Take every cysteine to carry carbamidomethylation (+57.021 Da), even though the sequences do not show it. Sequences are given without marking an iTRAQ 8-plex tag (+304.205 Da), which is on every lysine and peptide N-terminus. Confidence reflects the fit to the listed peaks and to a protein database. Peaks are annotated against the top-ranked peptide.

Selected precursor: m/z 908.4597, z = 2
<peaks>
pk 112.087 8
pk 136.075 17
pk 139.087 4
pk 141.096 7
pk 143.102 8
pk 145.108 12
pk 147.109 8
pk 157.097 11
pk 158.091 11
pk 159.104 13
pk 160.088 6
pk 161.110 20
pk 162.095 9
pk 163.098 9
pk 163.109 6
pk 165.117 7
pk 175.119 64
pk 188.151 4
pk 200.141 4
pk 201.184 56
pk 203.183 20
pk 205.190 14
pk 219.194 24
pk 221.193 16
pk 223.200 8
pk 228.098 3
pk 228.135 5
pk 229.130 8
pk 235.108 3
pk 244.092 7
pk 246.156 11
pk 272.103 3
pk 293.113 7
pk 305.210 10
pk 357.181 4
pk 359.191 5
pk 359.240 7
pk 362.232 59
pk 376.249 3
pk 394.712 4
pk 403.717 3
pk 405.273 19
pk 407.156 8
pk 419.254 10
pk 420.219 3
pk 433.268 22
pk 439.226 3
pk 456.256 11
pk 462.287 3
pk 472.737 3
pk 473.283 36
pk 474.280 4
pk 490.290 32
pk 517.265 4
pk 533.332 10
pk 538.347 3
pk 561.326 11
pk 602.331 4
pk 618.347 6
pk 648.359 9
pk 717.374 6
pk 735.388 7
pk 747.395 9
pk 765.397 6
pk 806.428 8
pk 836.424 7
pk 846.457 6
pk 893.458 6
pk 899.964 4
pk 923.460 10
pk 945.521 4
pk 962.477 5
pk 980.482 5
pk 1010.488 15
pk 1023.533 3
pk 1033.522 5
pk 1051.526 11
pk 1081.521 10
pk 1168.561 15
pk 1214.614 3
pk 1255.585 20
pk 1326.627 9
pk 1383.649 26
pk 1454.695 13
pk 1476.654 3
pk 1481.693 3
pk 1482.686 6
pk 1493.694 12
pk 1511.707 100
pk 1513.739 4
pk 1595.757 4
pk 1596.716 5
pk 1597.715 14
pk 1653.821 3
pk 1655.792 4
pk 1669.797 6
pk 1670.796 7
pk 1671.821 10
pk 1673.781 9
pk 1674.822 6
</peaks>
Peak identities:
- y1, 175.119
- y2, 246.156
- y3, 359.240
- y4, 473.283
- y5, 602.331
- y6, 765.397
- y7, 836.424
- y8, 923.460
- y9, 1010.488
- y10, 1081.521
- y11, 1168.561
- y12, 1255.585
- y13, 1326.627
- y14, 1383.649
- y15, 1454.695
- b1, 362.232
- b2, 433.268
- b3, 490.290
- b4, 561.326
- b5, 648.359
- b6, 735.388
- b7, 806.428
- b8, 893.458
- b9, 980.482
- b10, 1051.526
- b11, 1214.614
- y1-NH3, 158.091
- y2-NH3, 229.130
- y4-NH3, 456.256
- b6-H2O, 717.374
- b9-H2O, 962.477
- b10-H2O, 1033.522
- a2, 405.273
- a4, 533.332
- a10, 1023.533
- precursor-NH3++, 899.964
- NL-CO internal, 200.141
- NL internal, 228.135
- AY internal, 235.108
- EN internal, 244.092
- YE internal, 293.113
- YEN internal, 407.156
- imm R-NH3, 112.087
- imm Y, 136.075
- whole tag, 305.210
Peptide: GAGASSASSAYENLAR (very strong, 99%)
Chemical formula: C68[13C]7H122N23[15N]O28
Error: -0.9 ppm
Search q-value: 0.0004

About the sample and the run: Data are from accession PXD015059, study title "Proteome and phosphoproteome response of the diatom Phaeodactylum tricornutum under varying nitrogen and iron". This one is from Phaeodactylum tricornutum. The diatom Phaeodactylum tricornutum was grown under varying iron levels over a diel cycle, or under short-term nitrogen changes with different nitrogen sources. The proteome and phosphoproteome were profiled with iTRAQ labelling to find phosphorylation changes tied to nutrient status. Conditions of this sample: material: cells. Enzymatic digestion was performed using trypsin. Which instrument? LTQ Orbitrap Velos.